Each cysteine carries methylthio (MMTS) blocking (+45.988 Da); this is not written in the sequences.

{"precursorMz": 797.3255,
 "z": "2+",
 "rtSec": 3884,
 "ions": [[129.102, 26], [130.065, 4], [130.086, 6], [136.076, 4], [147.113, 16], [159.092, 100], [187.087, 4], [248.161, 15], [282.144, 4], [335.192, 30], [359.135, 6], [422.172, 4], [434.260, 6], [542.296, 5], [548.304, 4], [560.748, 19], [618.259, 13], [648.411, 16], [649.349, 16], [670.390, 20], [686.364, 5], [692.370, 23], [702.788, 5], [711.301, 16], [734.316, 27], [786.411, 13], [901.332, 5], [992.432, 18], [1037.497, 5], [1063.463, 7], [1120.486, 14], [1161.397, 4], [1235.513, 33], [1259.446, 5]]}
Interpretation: GDWN[+0.9840]GAGCHTNVSTK
Probability correct: 99%
Formula: C64H96N20O24S2
Bond coverage: 12 of 14
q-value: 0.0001
From protein: Glutamine synthetase (GLN1, P32288)
Observed mass: 1592.636 Da
Interpreted peaks: {"y1-H2O": 129.102, "y1-NH3": 130.086, "y1": 147.113, "imm W": 159.092, "y2": 248.161, "y3": 335.192, "b3": 359.135, "y4": 434.260, "y5": 548.304, "y11++": 560.748, "y12++": 618.259, "y6": 649.349, "y13-NH3++": 702.788, "y13++": 711.301, "y7": 786.411, "y9": 992.432, "y10": 1063.463, "y11": 1120.486, "y12": 1235.513, "b12": 1259.446}

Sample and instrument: Sample from Saccharomyces cerevisiae. Conditions of this sample: material: whole cell lysate, affinity pulldown eluate; medium: YPD; time: mid-exponential phase. The peptides come from proteins digested with trypsin. The spectra were recorded on Q Exactive.